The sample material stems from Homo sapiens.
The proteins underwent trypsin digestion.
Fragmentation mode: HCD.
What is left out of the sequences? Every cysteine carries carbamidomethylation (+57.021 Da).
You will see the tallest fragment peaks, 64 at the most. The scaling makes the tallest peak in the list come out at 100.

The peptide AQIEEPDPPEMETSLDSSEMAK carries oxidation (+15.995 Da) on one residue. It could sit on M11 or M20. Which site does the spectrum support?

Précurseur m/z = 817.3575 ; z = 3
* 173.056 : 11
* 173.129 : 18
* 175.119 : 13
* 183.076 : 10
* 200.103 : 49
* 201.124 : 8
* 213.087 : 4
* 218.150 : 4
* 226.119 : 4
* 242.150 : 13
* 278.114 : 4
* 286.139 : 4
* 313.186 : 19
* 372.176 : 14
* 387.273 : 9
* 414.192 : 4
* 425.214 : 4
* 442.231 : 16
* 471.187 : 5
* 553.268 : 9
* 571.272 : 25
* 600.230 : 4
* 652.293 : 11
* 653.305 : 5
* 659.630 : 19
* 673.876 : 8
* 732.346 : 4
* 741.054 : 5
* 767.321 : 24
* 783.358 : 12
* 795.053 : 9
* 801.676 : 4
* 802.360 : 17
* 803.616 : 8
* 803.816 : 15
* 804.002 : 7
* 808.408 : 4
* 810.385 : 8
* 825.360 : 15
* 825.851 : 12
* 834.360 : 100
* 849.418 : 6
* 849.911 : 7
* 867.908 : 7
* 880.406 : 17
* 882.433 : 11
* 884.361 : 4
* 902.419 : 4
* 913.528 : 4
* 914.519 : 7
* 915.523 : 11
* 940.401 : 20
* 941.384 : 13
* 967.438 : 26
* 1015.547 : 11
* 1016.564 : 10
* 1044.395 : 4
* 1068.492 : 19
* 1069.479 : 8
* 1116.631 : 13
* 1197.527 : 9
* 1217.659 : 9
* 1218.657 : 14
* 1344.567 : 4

Supporting ion data: y7 at 767.321, y9 at 967.438 and y10 at 1068.492. Fit: M11, not M20. M11 carries the modification: AQIEEPDPPEM[Oxidation]ETSLDSSEMAK.

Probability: 0.99
Explained peaks:
183.076,b2-NH3
200.103,b2
201.124,y2-NH3
213.087,internal-PD
218.150,y2
242.150,internal-QI
313.186,b3
372.176,internal-IEE
442.231,b4
471.187,internal-PPEM[Oxidation]
553.268,b5-H2O
571.272,b5
600.230,internal-PPEM[Oxidation]E
652.293,y6
767.321,y7
783.358,b7
802.360,y15-CH4SO++
825.360,y15-H2O++
825.851,y15-NH3++
834.360,y15++
880.406,b8
940.401,y17++
967.438,y9
1068.492,y10
1197.527,y11
1344.567,y12